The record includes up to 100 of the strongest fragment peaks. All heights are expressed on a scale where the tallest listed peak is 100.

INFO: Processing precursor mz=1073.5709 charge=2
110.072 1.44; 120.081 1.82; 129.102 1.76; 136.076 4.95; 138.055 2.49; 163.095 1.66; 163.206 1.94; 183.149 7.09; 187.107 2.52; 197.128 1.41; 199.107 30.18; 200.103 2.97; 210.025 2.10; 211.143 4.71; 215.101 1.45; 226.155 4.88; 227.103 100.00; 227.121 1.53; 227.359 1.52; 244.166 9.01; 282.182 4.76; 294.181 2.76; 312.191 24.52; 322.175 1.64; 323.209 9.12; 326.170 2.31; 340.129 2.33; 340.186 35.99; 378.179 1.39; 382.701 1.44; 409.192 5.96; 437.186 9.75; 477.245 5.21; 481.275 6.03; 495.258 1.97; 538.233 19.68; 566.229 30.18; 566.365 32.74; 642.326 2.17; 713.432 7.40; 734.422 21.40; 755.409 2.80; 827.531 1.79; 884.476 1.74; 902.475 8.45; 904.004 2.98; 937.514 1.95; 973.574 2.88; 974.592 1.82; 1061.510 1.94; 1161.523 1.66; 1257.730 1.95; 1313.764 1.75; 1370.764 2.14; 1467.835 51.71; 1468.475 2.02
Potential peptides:
1) C(+39.99)PVPEIPGGPSVFIFPPKPK: 70%
Fragment annotation:
244.166 y2
566.365 y5
713.432 y6
973.574 y8
1313.764 y12
1370.764 y13
1467.835 y14
734.422 y14++
904.004 y17++
340.129 b3
437.186 b4
566.229 b5
129.102 y1-H2O
226.155 y2-H2O
409.192 a4
538.233 a5
294.181 int(PVP)
322.175 int(PEI-H2O)
323.209 int(PPK)
326.170 int(VPE)
340.186 int(PEI)
495.258 int(PGGPSV)
120.081 imm. F

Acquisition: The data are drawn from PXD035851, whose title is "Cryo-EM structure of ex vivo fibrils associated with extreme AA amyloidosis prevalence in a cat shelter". The biological material was derived from Felis catus. Recorded for this sample: strain: domestic short hair; material: kidney; health: AA amyloidosis with renal failure; setting: animal shelter. The peptides result from digestion with trypsin. Spectra were acquired by HCD fragmentation; the instrument was Q Exactive.